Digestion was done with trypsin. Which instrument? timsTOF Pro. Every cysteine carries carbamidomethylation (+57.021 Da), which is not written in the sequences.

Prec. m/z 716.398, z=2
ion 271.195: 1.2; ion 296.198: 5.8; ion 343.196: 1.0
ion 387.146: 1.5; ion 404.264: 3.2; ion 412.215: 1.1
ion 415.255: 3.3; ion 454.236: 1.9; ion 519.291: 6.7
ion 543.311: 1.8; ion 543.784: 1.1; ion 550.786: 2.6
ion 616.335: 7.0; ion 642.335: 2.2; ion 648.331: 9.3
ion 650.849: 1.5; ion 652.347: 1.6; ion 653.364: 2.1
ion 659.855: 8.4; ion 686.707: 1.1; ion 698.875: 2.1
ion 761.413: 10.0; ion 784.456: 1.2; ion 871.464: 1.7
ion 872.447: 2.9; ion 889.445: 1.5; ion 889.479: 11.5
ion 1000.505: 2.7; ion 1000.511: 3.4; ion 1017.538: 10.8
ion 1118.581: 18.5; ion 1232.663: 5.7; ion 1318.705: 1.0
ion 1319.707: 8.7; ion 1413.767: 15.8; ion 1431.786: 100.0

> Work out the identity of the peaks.
1431.786 is p, 1118.581 is y9, 889.479 is y7, 1017.538 is y8, 761.413 is y6, 648.331 is y5, 659.855 is y11 2+, 616.335 is y10 2+, 519.291 is y4, 296.198 is b3-H2O, 415.255 is b4, 404.264 is y3, 872.447 is y7-NH3, 1000.505 is y8-NH3, 550.786 is y9-H2O 2+, 653.364 is b6-H2O, 543.311 is b5, 871.464 is y7-H2O, 650.849 is y11-H2O 2+, 784.456 is b7, 343.196 is internal-LTQ, 1318.705 is y11

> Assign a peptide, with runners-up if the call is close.
ISLTQQLEDTKR (99%)

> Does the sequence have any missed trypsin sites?
Yes: after K11 (1 in all).

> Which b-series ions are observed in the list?
b4, b5 and b7.

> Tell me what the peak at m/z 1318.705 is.
The ion observed at m/z 1318.705 is y11. It represents the last 11 residues (SLTQQLEDTKR), charge 1+.